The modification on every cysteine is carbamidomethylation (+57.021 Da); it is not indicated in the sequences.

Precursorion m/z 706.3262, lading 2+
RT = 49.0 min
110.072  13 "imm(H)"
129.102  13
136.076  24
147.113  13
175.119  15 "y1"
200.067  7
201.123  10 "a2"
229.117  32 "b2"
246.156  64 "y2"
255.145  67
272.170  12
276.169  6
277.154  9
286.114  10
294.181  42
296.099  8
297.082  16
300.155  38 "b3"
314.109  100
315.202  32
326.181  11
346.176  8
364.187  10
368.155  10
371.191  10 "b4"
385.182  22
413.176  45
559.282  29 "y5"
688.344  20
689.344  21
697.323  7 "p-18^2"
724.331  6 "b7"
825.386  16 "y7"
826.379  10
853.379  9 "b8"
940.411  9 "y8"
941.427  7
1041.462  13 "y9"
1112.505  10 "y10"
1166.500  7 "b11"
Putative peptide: S[Formyl]IAATDHEPTDAR
Assignment confidence: 0.50
Competing matches: [Formyl]-SIAATDHEPTDAR, probability 0.40
Protein match: Glutamyl aminopeptidase (Enpep, P16406); Measured neutral mass: 1410.638 Da

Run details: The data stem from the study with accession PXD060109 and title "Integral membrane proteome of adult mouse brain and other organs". The sample material stems from Mus musculus. Sample conditions: genotype: wild type; material: intestine; extract: integral membrane fraction (carbonate-extracted); time: adult. The digestion used trypsin.